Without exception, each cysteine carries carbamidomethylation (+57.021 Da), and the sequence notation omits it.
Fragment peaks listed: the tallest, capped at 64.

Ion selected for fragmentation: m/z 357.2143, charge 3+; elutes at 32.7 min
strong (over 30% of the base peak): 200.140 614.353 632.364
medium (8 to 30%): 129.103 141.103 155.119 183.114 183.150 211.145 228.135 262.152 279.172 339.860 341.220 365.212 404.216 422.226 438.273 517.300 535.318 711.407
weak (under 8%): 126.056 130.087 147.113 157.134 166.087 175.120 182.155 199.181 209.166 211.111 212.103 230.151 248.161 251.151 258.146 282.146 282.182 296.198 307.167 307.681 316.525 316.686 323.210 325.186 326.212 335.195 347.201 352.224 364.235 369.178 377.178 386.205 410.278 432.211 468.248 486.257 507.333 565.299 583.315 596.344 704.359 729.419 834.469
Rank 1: NIIPPLSSTK [99%]
Modified residues: none
Precursor mass error: +2.9 ppm
Source protein: ATP-dependent (S)-NAD(P)H-hydrate dehydratase (NAXD, Q8IW45)
Taxon: Homo sapiens
Neutral mass: 1068.621 Da
Order not fixed by the main ion series: N1-I2, P5-L6
Fragment annotation:
200.140 → a2+
614.353 → y6-H2O+
632.364 → y6+
365.212 → y7++
422.226 → y4+
183.150 → int. IP-CO
228.135 → b2+
211.145 → int. IP
404.216 → y4-H2O+
517.300 → y5-H2O+
341.220 → b3+
438.273 → b4+
711.407 → y7-H2O+
129.103 → y1-H2O+
535.318 → precursor++
307.681 → y6-H2O++
147.113 → y1+
486.257 → int. PLSST
248.161 → y2+
729.419 → y7+
130.087 → y1-NH3+
316.686 → y6++
410.278 → a4+
323.210 → b3-H2O+
211.111 → b2-NH3+
583.315 → int. PPLSST
230.151 → y2-H2O+
335.195 → y3+

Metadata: Biological source: Homo sapiens. Enzymatic digestion was performed using trypsin. The fragments were produced by HCD.